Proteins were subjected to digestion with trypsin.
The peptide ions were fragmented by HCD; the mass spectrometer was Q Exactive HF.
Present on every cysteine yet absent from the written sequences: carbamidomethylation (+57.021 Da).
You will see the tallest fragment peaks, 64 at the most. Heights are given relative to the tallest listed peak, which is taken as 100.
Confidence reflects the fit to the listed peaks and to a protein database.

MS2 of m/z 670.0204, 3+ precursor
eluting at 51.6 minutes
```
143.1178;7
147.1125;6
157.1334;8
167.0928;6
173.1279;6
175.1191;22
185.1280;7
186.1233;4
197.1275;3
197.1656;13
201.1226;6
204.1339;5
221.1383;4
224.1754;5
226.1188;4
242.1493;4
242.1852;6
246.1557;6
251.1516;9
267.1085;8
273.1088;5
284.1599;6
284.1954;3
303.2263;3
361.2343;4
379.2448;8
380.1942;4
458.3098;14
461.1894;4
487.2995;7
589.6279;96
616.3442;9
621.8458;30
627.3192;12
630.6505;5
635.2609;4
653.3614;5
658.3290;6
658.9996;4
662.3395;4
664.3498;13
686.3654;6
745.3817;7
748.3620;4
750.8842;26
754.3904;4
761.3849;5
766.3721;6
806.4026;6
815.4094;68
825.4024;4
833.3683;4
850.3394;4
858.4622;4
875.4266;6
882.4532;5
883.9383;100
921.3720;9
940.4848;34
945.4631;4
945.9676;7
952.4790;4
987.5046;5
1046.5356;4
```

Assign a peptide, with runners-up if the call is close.
KIHEEEVRELQ[Deamidated]EQLAR (near certain, 99%)

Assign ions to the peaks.
int LA-28 157.1334
y1 175.1191
int LA 185.1280
b2-18 224.1754
int QL 242.1493
b2 242.1852
y2 246.1557
int IH 251.1516
int HE 267.1085
b3-18 361.2343
b3 379.2448
int IHE 380.1942
y4 487.2995
y14^3+ 589.6279
y5 616.3442
y10^2+ 621.8458
y15^3+ 627.3192
prec-17^3+ 664.3498
y11^2+ 686.3654
y6 745.3817
b6-18 748.3620
y12^2+ 750.8842
b12^2+ 761.3849
b6 766.3721
y13-18^2+ 806.4026
y13^2+ 815.4094
b13^2+ 825.4024
y7 858.4622
y14-17^2+ 875.4266
y14^2+ 883.9383
y15^2+ 940.4848
y8 987.5046